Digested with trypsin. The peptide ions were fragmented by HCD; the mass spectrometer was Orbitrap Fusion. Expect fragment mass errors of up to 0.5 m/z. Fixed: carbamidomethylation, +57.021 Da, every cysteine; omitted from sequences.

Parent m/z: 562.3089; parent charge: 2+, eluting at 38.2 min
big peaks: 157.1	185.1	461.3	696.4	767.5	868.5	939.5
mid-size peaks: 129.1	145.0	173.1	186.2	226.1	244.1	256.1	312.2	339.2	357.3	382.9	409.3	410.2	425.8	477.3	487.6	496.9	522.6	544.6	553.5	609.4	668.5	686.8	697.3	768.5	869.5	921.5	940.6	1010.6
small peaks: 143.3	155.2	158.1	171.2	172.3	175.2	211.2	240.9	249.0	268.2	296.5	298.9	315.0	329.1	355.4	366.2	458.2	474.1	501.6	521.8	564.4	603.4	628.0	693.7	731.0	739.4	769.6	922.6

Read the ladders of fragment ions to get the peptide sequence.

A precursor at m/z 562.3089 with charge 2+ means a neutral mass of 1122.603 Da.

y series from the C-terminal end, starting value H2O + H+ (19.018):
y1 175.2: +156.2 = R
y3 409.3: +234.1 = possibly A + Y, or F + S, or H + P, or M(+15.99) + S
y5 609.4: +200.1 = possibly A + E, or L/I + S, or T + V
y6 696.4: +87.0 = S
y7 767.5: +71.1 = A
y8 868.5: +101.0 = T
y9 939.5: +71.0 = A
y10 1010.6: +71.1 = A
End of the y ladder to MH+: 113.0 = L/I

Series: b; read from: N-terminus; start: a proton (1.007):
b2 185.1: +184.1 = possibly A + L/I, or P + S
b4 357.3: +172.2 = possibly A + T, or D + G

What the steps support is LAATAS(200.1 Da)(234.1 Da)R; they leave the rest open. L is written for L/I.

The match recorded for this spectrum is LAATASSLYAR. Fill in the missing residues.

The gap of 200.1 is SL, calculated 200.116.
The gap of 234.1 is YA, calculated 234.100.
Its calculated mass is 1122.603 Da, and the precursor gives 1122.603.

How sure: almost certain
Explained peaks: 157.1 [a(2) or y(1)-H2O] | 175.2 [y(1)] | 185.1 [b(2)] | 357.3 [b(4)] | 409.3 [y(3)] | 425.8 [y(8)-H2O^2] | 461.3 [y(9)-H2O^2] | 553.5 [precursor-H2O^2] | 609.4 [y(5)] | 696.4 [y(6)] | 697.3 [y(6)+i] | 767.5 [y(7)] | 768.5 [y(7)+i] | 868.5 [y(8)] | 869.5 [y(8)+i] | 921.5 [y(9)-H2O] | 939.5 [y(9)] | 940.6 [y(9)+i] | 1010.6 [y(10)]